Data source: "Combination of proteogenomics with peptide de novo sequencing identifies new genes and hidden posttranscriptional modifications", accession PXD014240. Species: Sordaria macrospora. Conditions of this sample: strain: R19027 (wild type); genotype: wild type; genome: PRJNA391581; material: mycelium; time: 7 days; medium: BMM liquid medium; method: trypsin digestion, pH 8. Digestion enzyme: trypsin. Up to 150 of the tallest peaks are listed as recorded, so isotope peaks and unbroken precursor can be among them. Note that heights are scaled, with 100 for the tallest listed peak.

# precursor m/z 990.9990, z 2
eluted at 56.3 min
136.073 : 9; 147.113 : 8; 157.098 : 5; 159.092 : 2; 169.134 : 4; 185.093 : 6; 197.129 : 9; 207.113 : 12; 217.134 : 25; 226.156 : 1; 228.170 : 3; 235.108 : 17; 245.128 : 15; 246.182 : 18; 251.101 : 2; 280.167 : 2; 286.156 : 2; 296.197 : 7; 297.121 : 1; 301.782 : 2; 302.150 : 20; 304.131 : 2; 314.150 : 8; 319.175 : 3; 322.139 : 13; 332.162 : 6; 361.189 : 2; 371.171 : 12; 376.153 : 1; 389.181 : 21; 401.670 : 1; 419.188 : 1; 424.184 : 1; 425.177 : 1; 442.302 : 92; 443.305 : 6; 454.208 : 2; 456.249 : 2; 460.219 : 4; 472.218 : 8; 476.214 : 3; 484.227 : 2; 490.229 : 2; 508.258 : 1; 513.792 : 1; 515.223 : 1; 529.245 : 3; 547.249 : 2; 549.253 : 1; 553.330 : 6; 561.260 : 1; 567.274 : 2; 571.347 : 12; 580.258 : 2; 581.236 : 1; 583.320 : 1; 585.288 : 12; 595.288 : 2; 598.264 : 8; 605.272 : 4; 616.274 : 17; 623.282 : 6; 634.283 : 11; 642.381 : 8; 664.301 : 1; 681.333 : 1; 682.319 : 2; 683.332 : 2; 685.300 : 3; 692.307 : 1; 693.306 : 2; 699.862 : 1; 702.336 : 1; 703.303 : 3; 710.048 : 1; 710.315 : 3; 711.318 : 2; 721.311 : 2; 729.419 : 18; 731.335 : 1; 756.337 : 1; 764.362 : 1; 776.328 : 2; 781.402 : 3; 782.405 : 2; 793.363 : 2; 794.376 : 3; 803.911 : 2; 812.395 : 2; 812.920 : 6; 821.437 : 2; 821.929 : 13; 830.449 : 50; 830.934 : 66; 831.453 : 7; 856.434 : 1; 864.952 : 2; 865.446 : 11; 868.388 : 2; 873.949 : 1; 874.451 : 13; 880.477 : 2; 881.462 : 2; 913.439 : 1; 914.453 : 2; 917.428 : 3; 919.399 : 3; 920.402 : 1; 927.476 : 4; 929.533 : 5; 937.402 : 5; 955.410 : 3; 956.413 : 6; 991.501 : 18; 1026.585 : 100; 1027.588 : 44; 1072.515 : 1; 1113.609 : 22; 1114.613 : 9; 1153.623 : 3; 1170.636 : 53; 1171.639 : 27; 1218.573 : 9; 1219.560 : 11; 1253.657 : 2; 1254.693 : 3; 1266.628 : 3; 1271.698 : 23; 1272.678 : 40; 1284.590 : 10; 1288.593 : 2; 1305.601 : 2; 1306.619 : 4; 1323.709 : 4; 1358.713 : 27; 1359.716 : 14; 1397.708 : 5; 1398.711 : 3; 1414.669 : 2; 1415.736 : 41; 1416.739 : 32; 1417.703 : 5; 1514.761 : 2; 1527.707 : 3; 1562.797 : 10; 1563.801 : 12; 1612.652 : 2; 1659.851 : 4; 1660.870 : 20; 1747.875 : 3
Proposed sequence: AYSPFGSTGSPVTSAEPVVK, 0.99
PTMs: none; Monoisotopic mass: 1979.9840 Da; Intensity explained: 70%; Cleavages seen: 17 of 19; From protein: NADP-dependent oxidoreductase domain-containing protein (SMACR_06811, A0A8S8ZJY3); Residues: 209-228; Measured neutral mass: 1979.983 Da
Assignments: [(147.113, "y1+"), (246.182, "y2+"), (442.302, "y4+"), (571.347, "y5+"), (642.381, "y6+"), (729.419, "y7+"), (830.449, "y8+"), (929.533, "y9+"), (1026.585, "y10+"), (513.792, "y10++"), (1113.609, "y11+"), (1170.636, "y12+"), (1271.698, "y13+"), (1358.713, "y14+"), (1415.736, "y15+"), (1562.797, "y16+"), (1659.851, "y17+"), (873.949, "y18++"), (235.108, "b2+"), (322.139, "b3+"), (419.188, "b4+"), (623.282, "b6+"), (710.315, "b7+"), (868.388, "b9+"), (955.410, "b10+"), (228.170, "y2-H2O+"), (553.330, "y5-H2O+"), (1153.623, "y12-NH3+"), (1253.657, "y13-H2O+"), (1397.708, "y15-H2O+"), (699.862, "y15-NH3++"), (821.437, "y17-H2O++"), (821.929, "y17-NH3++"), (864.952, "y18-H2O++"), (865.446, "y18-NH3++"), (304.131, "b3-H2O+"), (605.272, "b6-H2O+"), (692.307, "b7-H2O+"), (793.363, "b8-H2O+"), (937.402, "b10-H2O+"), (207.113, "a2+"), (595.288, "a6+"), (682.319, "a7+"), (157.098, "internal-SP-CO"), (169.134, "internal-PV-CO"), (185.093, "internal-SP"), (197.129, "internal-PV"), (217.134, "internal-PF-CO"), (245.128, "internal-PF"), (251.101, "internal-YS"), (296.197, "internal-PVV"), (302.150, "internal-PFG"), (314.150, "internal-SPF-H2O"), (332.162, "internal-SPF"), (389.181, "internal-SPFG"), (490.229, "internal-PFGST"), (547.249, "internal-PFGSTG"), (585.288, "internal-PVTSAE"), (443.305, "y4+ iso1"), (711.318, "b7+ iso1"), (831.453, "y8+ iso1"), (1027.588, "y10+ iso1"), (1114.613, "y11+ iso1"), (1171.639, "y12+ iso1"), (1359.716, "y14+ iso1"), (1398.711, "y15-H2O+ iso1"), (1416.739, "y15+ iso1"), (1563.801, "y16+ iso1")]